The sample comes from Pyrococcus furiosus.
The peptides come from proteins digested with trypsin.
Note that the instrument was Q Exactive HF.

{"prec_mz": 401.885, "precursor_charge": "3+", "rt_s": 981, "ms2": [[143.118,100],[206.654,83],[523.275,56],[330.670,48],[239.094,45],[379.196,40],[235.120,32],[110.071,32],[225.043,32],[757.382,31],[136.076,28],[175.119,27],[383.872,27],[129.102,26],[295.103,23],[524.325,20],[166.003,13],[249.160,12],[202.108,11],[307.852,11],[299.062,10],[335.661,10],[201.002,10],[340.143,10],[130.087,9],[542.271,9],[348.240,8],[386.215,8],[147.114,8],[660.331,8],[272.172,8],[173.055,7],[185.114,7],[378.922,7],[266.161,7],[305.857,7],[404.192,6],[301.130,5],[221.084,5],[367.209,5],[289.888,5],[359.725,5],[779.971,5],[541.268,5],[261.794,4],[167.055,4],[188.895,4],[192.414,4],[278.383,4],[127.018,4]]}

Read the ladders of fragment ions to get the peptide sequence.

The precursor ion (m/z 401.885, charge 3+) has a neutral mass of 1202.633 Da.

y series, read from the C-terminus, beginning at water plus a proton (19.018):
y1 175.119: +156.101 = R
y2 272.172: +97.053 = P
y3 386.215: +114.043 = N
y4 523.275: +137.060 = H
y5 660.331: +137.056 = H
y6 757.382: +97.051 = P
Beyond the last y ion, up to the whole peptide (MH+): 446.26 = an unread stretch

That gives [446.26]PHHNPR; these steps do not settle the rest.

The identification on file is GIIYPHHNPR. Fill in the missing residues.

Gap 446.26 -> GIIY (446.253)
The peptide's calculated mass is 1202.631 Da.

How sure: confident
Fragment matches: [(110.071, "immonium H"), (136.076, "immonium Y"), (143.118, "a2"), (175.119, "y1"), (235.120, "int. PH"), (272.172, "y2"), (330.670, "y5 2+"), (379.196, "y6 2+"), (386.215, "y3"), (523.275, "y4"), (660.331, "y5"), (757.382, "y6")]